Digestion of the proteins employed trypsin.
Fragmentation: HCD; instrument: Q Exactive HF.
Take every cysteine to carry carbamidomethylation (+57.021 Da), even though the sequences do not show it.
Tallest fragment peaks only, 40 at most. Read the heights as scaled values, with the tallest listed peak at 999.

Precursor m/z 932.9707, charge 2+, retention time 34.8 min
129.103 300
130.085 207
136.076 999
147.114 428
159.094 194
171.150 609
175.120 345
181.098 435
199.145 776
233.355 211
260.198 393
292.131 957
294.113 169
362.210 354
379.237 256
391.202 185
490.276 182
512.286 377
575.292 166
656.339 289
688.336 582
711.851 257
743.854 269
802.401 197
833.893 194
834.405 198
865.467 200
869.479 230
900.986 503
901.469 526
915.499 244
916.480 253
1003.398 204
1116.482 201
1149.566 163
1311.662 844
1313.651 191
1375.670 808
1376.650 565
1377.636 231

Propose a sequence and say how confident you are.
VVYQPEHM(+15.99)SFEELLK [99%]

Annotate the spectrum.
129.103 y1-H2O
130.085 y1-NH3
136.076 imm Y
147.114 y1
171.150 a2
199.145 b2
260.198 y2
292.131 internal-YQ
362.210 b3
391.202 internal-VYQ
490.276 b4
575.292 y9++
656.339 y11-CH4SO++
688.336 y11++
743.854 y12-NH3++
833.893 y13++
865.467 y7
1149.566 y9
1311.662 y11-CH4SO
1375.670 y11

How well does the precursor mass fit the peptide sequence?
The theoretical m/z is 932.9611, which gives an error of +10.3 ppm.

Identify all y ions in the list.
y1, y2, y7, y9, y11 and y13.